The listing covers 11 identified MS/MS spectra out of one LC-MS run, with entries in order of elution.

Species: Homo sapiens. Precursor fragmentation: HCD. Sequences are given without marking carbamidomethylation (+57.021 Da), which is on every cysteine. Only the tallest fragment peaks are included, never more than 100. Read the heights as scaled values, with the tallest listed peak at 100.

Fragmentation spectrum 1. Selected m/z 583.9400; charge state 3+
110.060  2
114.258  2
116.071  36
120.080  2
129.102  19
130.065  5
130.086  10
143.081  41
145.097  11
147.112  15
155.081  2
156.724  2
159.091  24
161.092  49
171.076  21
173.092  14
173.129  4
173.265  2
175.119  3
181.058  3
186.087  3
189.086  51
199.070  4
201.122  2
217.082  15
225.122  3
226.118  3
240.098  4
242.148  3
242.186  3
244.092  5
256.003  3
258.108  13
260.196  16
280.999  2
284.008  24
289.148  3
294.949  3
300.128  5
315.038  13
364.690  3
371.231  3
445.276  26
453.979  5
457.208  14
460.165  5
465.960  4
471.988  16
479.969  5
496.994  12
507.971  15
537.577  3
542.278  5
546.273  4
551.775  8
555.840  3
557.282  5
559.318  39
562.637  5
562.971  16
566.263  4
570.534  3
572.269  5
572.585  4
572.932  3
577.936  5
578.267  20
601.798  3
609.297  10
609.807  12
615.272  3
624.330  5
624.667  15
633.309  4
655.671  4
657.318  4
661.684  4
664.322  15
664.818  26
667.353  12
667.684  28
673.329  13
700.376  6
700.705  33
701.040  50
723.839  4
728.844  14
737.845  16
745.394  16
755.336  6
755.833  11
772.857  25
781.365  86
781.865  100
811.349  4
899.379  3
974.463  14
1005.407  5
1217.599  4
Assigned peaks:
ion	m/z
y1	147.112
y2	260.196
y4	445.276
y5	559.318
y6	745.394
y8	974.463
y9++	551.775
y10	1217.599
y10++	609.297
y11++	673.329
y12++	737.845
y13++	781.365
b2	189.086
b9	1005.407
y1-H2O	129.102
y1-NH3	130.086
y2-H2O	242.186
y3-NH3	371.231
y6-NH3++	364.690
y11-H2O++	664.322
y11-NH3++	664.818
y12-H2O++	728.844
y13-NH3++	772.857
b2-H2O	171.076
b3-H2O	258.108
a2	161.092
parent-H2O+++	577.936
parent-NH3+++	578.267
internal-GQ	186.087
internal-SE-H2O	199.070
internal-SE	217.082
internal-QL	242.148
internal-QD	244.092
internal-NGQ	300.128
internal-SEQD	460.165
imm(W)	159.091
y13++ 13C	781.865
Possible sequences:
1. STSEQDKDNWNGQLK - firm

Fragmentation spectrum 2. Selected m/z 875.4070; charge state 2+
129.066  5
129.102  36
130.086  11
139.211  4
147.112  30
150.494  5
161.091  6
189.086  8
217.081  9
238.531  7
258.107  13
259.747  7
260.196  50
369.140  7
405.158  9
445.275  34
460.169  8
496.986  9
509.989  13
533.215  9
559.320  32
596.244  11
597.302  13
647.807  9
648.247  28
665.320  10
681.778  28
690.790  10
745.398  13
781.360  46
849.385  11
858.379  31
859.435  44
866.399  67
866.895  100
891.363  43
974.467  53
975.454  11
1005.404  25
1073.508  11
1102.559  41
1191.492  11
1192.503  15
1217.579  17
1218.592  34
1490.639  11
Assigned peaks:
ion	m/z
y1	147.112
y2	260.196
y4	445.275
y5	559.320
y6	745.398
y7	859.435
y8	974.467
y9	1102.559
y10	1217.579
y13++	781.360
b2	189.086
b4	405.158
b5	533.215
b6	648.247
b8	891.363
b9	1005.404
b10	1191.492
b10++	596.244
b12++	681.778
y1-H2O	129.102
y1-NH3	130.086
b3-H2O	258.107
a2	161.091
parent-H2O++	866.399
parent-NH3++	866.895
internal-SE	217.081
b10 13C	1192.503
Possible sequences:
1. STSEQDKDNWNGQLK - firm

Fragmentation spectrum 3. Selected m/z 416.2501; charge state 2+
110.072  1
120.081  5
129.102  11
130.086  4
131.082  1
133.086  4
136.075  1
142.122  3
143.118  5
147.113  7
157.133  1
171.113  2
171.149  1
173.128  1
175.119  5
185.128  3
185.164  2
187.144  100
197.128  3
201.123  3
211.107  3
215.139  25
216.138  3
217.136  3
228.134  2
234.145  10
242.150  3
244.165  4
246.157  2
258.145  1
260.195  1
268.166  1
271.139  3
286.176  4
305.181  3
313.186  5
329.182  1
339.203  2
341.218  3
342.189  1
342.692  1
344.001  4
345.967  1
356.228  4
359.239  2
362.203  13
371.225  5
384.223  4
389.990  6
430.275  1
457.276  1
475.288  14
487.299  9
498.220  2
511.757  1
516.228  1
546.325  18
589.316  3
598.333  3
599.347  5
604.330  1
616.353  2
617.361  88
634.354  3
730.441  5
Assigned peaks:
ion	m/z
y1	147.113
y2	234.145
y3	305.181
y4	362.203
y5	475.288
y6	546.325
y7	617.361
y8	730.441
b2	215.139
b3	286.176
y1-H2O	129.102
y1-NH3	130.086
y5-H2O	457.276
y7-H2O	599.347
b2-H2O	197.128
b3-H2O	268.166
b4-H2O	339.203
a2	187.144
internal-LG-CO	143.118
internal-LA-CO	157.133
internal-LG	171.113
internal-LA	185.128
internal-ALG	242.150
internal-AALG	313.186
internal-LGAS	329.182
Possible sequences:
1. TLAALGASK - firm

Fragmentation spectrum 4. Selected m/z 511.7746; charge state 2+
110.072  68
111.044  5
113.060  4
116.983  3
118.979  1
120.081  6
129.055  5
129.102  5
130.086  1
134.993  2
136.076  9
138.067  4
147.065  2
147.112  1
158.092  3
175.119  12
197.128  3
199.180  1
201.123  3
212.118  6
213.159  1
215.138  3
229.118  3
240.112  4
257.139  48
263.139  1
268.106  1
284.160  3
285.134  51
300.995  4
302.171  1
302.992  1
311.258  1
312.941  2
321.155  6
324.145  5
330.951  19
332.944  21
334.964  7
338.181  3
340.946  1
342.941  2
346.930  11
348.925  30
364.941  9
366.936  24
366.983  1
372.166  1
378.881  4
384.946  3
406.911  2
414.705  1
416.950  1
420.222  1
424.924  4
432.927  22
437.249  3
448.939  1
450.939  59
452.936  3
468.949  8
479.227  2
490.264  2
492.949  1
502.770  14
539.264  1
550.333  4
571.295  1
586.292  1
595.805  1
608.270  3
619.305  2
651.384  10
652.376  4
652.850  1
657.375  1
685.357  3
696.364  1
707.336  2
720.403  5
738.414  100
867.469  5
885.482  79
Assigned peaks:
ion	m/z
y1	175.119
y2	338.181
y3	437.249
y4	550.333
y5	651.384
y6	738.414
y7	885.482
b2	285.134
b3	372.166
b5	586.292
y1-NH3	158.092
y2-NH3	321.155
y3-NH3	420.222
y6-H2O	720.403
y7-H2O	867.469
a2	257.139
parent-H2O++	502.770
internal-TL-H2O	197.128
internal-LV	213.159
internal-TL	215.138
internal-VY	263.139
internal-STL-H2O	284.160
internal-STL	302.171
imm(H)	110.072
imm(F)	120.081
imm(Y)	136.076
Possible sequences:
1. HFSTLVYR - firm

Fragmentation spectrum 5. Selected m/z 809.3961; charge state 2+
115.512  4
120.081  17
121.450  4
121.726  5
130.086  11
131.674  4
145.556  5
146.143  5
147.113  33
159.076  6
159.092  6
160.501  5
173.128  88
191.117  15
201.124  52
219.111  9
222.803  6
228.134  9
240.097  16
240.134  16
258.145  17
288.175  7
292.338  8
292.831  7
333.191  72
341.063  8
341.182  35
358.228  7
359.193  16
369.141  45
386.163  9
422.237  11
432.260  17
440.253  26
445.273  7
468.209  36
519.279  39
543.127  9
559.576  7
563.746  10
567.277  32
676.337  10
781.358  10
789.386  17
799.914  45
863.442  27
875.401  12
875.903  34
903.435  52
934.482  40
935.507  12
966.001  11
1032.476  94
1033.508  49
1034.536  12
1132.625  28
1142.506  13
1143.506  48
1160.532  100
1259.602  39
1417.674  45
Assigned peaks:
ion	m/z
y1	147.113
y2	333.191
y3	432.260
y6	789.386
y7	903.435
y8	1032.476
y9	1160.532
y10	1259.602
y12	1417.674
b2	201.124
b3	258.145
b4	359.193
y1-NH3	130.086
y9-NH3	1143.506
b3-H2O	240.134
b4-H2O	341.182
b5-H2O	440.253
a2	173.128
internal-GT	159.076
internal-VQ	228.134
imm(W)	159.092
Possible sequences:
1. TVGTVQENNDQVWK - firm

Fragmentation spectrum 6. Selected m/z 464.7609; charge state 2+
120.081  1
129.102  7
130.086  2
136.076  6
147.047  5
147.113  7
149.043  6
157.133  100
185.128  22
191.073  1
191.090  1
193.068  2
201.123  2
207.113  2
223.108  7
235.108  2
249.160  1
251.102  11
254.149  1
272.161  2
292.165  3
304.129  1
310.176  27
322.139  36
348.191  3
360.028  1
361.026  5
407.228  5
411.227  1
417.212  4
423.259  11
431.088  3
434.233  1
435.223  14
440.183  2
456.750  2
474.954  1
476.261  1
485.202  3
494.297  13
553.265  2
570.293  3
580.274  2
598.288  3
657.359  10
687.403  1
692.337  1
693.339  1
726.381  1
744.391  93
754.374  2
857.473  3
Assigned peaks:
ion	m/z
y1	147.113
y2	310.176
y3	423.259
y4	494.297
y5	657.359
y6	744.391
y7	857.473
b2	185.128
b3	272.161
b4	435.223
y1-H2O	129.102
y1-NH3	130.086
y2-H2O	292.165
y6-H2O	726.381
b3-H2O	254.149
b4-H2O	417.212
a2	157.133
a4	407.228
internal-IS	201.123
internal-YA-CO	207.113
internal-SY-CO	223.108
internal-YA	235.108
internal-SY	251.102
internal-SYA-H2O	304.129
internal-SYA	322.139
internal-YAL	348.191
imm(Y)	136.076
Possible sequences:
1. AISYALYK - firm

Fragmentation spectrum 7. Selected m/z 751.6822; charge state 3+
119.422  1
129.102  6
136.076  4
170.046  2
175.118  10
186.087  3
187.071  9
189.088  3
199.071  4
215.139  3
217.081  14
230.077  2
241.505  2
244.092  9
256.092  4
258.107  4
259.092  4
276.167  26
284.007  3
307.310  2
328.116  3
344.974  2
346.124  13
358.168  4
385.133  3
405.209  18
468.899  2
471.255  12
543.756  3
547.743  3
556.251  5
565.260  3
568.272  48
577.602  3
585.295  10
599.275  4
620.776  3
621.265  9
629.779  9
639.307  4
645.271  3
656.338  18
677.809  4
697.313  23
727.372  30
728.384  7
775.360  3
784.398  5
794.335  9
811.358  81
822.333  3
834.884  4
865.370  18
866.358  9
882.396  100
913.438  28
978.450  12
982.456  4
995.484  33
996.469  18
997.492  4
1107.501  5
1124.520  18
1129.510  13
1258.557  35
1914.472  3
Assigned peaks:
ion	m/z
y1	175.118
y2	276.167
y3	405.209
y4	568.272
y5	697.313
y6	811.358
y7	882.396
y8	995.484
y9	1124.520
b3	358.168
b4	471.255
b5	585.295
b6	656.338
b7	727.372
b8	784.398
b9	913.438
b11	1129.510
b11++	565.260
b12	1258.557
b12++	629.779
y6-NH3	794.335
y7-NH3	865.370
y8-NH3	978.450
y9-NH3	1107.501
b6-NH3	639.307
b10-H2O	982.456
b11-H2O++	556.251
b12-H2O++	620.776
b12-NH3++	621.265
b13-NH3++	677.809
internal-NA	186.087
internal-GE	187.071
internal-ES-CO	189.088
internal-ES-H2O	199.071
internal-ES	217.081
internal-ND	230.077
internal-NE	244.092
internal-AGE	258.107
internal-EE	259.092
internal-ESE-H2O	328.116
internal-ESE	346.124
imm(Y)	136.076
Possible sequences:
1. KNDINAAGESEELANEYETR - firm

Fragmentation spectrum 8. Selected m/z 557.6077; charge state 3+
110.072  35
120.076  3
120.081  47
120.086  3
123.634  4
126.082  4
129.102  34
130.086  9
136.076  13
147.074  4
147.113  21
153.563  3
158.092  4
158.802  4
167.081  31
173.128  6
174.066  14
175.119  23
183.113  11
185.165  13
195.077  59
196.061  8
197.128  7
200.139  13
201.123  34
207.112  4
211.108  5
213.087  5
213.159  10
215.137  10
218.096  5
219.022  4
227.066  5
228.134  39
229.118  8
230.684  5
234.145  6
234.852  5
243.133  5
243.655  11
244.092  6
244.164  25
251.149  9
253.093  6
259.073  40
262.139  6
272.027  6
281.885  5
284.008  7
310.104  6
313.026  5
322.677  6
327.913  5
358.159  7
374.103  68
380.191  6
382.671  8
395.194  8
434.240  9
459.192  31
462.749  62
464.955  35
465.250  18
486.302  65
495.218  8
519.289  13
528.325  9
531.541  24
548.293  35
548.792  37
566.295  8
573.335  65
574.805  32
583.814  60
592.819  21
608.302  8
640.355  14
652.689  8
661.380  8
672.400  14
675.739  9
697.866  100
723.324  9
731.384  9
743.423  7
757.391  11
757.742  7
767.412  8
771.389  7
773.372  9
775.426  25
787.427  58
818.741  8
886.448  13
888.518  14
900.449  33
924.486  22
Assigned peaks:
ion	m/z
y1	175.119
y4	486.302
y4++	243.655
y5	573.335
y6	672.400
y7	787.427
y8	924.486
y8++	462.749
y9++	519.289
y10++	583.814
y11++	640.355
y12++	697.866
y13++	771.389
y1-NH3	158.092
y10-H2O++	574.805
b2-CH4SO	213.087
b2-H2O	259.073
b3-H2O	374.103
internal-IT-H2O	197.128
internal-DI-CO	201.123
internal-IT	215.137
internal-DI	229.118
internal-IE	243.133
internal-LH	251.149
internal-HD	253.093
internal-DIE	358.159
internal-ELH	380.191
internal-ELHD	495.218
imm(H)	110.072
Possible sequences:
1. EM[Oxidation]DIELHDVSPITR - firm

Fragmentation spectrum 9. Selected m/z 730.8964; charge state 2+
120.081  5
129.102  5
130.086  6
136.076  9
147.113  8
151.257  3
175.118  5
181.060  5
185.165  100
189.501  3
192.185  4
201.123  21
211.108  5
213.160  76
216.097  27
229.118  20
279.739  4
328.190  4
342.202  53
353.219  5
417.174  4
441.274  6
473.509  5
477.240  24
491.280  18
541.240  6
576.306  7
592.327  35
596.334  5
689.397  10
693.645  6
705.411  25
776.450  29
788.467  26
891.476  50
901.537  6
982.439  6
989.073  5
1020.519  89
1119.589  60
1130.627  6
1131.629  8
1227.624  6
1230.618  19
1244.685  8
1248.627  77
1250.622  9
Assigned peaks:
ion	m/z
y1	147.113
y5	491.280
y6	592.327
y7	705.411
y8	776.450
y9	891.476
y10	1020.519
y11	1119.589
y12	1248.627
b2	213.160
b3	342.202
b4	441.274
y1-H2O	129.102
y1-NH3	130.086
y12-H2O	1230.618
a2	185.165
internal-VE-CO	201.123
internal-VE-H2O	211.108
internal-VE	229.118
Possible sequences:
1. LVEVEDALTSSAVK - firm

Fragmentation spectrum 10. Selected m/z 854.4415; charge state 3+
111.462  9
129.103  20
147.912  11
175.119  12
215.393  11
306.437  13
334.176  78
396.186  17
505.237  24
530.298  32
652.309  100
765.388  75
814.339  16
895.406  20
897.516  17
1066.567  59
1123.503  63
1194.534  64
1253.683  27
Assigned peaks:
ion	m/z
y1	175.119
y4	505.237
y5	652.309
y6	765.388
y9	1123.503
y10	1194.534
b7	897.516
b10	1253.683
Possible sequences:
1. KLLLEWNQLDLANDEIFTNDR via the M+1 peak - good

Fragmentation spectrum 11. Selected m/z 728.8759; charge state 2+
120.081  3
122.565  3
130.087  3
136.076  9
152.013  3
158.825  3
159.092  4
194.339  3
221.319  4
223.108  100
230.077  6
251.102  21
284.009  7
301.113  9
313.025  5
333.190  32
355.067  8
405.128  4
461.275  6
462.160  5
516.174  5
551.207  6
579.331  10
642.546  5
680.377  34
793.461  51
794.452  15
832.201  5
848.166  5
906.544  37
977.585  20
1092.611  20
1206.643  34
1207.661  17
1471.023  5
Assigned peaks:
ion	m/z
y2	333.190
y4	579.331
y5	680.377
y6	793.461
y7	906.544
y8	977.585
y9	1092.611
y10	1206.643
b2	251.102
b5	551.207
y1-NH3	130.087
b4-H2O	462.160
a2	223.108
internal-ND	230.077
internal-NDA	301.113
internal-LTFV	461.275
imm(F)	120.081
imm(Y)	136.076
imm(W)	159.092
Possible sequences:
1. SYNDALLTFVWK - firm